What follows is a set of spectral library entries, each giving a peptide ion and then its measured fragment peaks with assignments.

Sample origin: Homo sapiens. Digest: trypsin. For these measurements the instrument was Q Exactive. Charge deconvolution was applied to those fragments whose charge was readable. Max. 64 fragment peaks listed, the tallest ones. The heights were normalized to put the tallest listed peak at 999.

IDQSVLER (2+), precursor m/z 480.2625
144.196 / 20, 148.060 / 48,
159.076 / 25, 175.118 / 197 = y1,
175.453 / 25, 183.112 / 51,
201.123 / 176 = a2, 219.097 / 199,
229.117 / 124 = b2, 233.163 / 448,
244.092 / 44 = int. DQ, 258.658 / 34 = y4(2+),
261.158 / 196, 279.105 / 27,
279.131 / 264, 287.133 / 32 = y2-NH3,
304.160 / 75 = y2, 357.199 / 177 = y6-H2O(2+),
412.177 / 35, 417.245 / 273 = y3,
426.198 / 42 = b4-H2O, 516.312 / 171 = y4,
603.344 / 815 = y5, 713.386 / 44 = y6-H2O,
714.378 / 67 = y6-NH3, 715.376 / 73,
731.400 / 694 = y6, 828.423 / 63 = y7-H2O,
829.411 / 58, 846.429 / 999 = y7
ID confidence: 99%

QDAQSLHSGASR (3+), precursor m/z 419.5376
149.023 / 16, 155.080 / 15,
158.092 / 29 = y1-NH3, 159.076 / 31 = int. AS,
173.129 / 31, 175.119 / 96 = y1,
181.060 / 134, 183.076 / 29,
187.071 / 13 = int. DA, 198.088 / 107,
199.071 / 67, 200.103 / 60 = int. AQ,
216.097 / 19 = a2, 223.156 / 14 = int. LH-CO,
225.098 / 24 = int. HS, 226.082 / 59 = b2-H2O,
227.066 / 86 = b2-NH3, 245.125 / 18 = y2-NH3,
251.150 / 26 = int. LH, 252.097 / 81,
262.150 / 19 = y2, 270.108 / 30,
297.120 / 64 = b3-H2O, 298.103 / 64 = b3-NH3,
315.130 / 76 = b3, 320.173 / 24 = int. SLH-H2O,
327.160 / 18, 331.409 / 13,
333.188 / 19 = y3, 338.182 / 61 = int. SLH,
364.196 / 53 = y7(2+), 381.681 / 33 = b7-H2O(2+),
390.210 / 270 = y4, 421.219 / 49,
425.177 / 28 = b4-H2O, 449.214 / 77,
459.230 / 55 = y5-H2O, 462.736 / 84 = y9-H2O(2+),
471.740 / 19 = y9(2+), 477.241 / 999 = y5,
487.222 / 28, 494.197 / 94,
499.239 / 18, 512.208 / 105 = b5-H2O,
536.262 / 18, 547.259 / 16,
596.289 / 302 = y6-H2O, 607.281 / 70,
614.209 / 25, 614.299 / 973 = y6,
625.292 / 93 = b6-H2O, 627.287 / 21,
727.380 / 70 = y7, 728.394 / 23,
814.415 / 364 = y8, 907.437 / 169,
925.448 / 626 = y9-NH3, 978.470 / 125,
1013.510 / 95 = y10, 1102.860 / 16,
1128.539 / 91 = y11, 1220.574 / 170,
1238.581 / 327, 1277.151 / 18
ID confidence: 99%

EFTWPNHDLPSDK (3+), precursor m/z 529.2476
140.437 / 19, 145.071 / 16,
147.112 / 104 = y1, 154.591 / 18,
159.091 / 455 = imm(W), 185.164 / 52,
186.091 / 38, 187.085 / 23,
187.143 / 35, 195.076 / 39,
212.101 / 46 = int. PN, 213.159 / 108,
231.112 / 156, 233.163 / 54,
249.122 / 170 = a2, 253.091 / 32 = int. HD,
259.106 / 28 = b2-H2O, 260.138 / 160 = int. TW-CO,
262.139 / 37 = y2, 277.117 / 25 = b2,
288.133 / 41 = int. TW, 306.517 / 25,
349.167 / 38 = y3, 360.156 / 33 = b3-H2O,
384.759 / 27, 406.197 / 105 = y7(2+),
428.210 / 32 = y4-H2O, 446.222 / 147 = y4,
463.219 / 54 = y8(2+), 464.185 / 46 = int. PNHD,
500.221 / 37, 559.309 / 57 = y5,
577.270 / 60 = int. PNHDL, 596.273 / 57 = y10-NH3(2+),
655.312 / 33 = y11(2+), 674.332 / 43 = y6,
696.682 / 28, 733.339 / 39,
782.406 / 130, 811.389 / 111 = y7,
876.380 / 42, 935.419 / 88,
1005.471 / 250, 1022.486 / 999 = y9,
1208.562 / 89 = y10, 1512.622 / 35
ID confidence: 99%

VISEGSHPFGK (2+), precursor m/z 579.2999
147.112 / 49 = y1, 185.164 / 527 = a2,
204.134 / 37 = y2, 205.096 / 27 = int. FG,
206.895 / 23, 213.159 / 117 = b2,
217.083 / 24 = int. SE, 244.164 / 41,
262.139 / 55, 267.107 / 20,
320.167 / 24, 341.222 / 31,
348.161 / 23, 375.223 / 49,
448.256 / 242 = y4, 457.721 / 24,
470.198 / 30, 473.224 / 91 = y9(2+),
480.177 / 28, 498.192 / 102,
529.773 / 36 = y10(2+), 636.711 / 26,
678.277 / 27, 697.422 / 30,
729.364 / 106 = y7, 742.311 / 36,
840.383 / 42, 858.402 / 38 = y8,
944.474 / 30, 945.440 / 999 = y9,
1015.586 / 27, 1158.529 / 447
ID confidence: 99%

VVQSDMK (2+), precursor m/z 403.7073
147.113 / 259 = y1, 167.929 / 16,
171.149 / 999 = a2, 177.619 / 19,
198.087 / 42 = int. QS-H2O, 199.144 / 236 = b2,
199.895 / 25, 216.097 / 43 = int. QS,
228.135 / 44 = int. VQ, 230.415 / 22,
260.142 / 33 = y2-H2O, 278.153 / 668 = y2,
313.113 / 218 = int. QSD-H2O, 314.099 / 57,
331.124 / 193 = int. QSD, 362.390 / 25,
370.616 / 24, 393.179 / 124 = y3,
430.194 / 53 = int. VQSD, 444.154 / 38,
462.165 / 49 = int. QSDM, 480.211 / 404 = y4,
562.264 / 58, 590.257 / 426 = y5-H2O,
591.245 / 803 = y5-NH3, 608.268 / 899 = y5,
672.303 / 33, 687.248 / 31,
707.337 / 627 = y6
ID confidence: 99%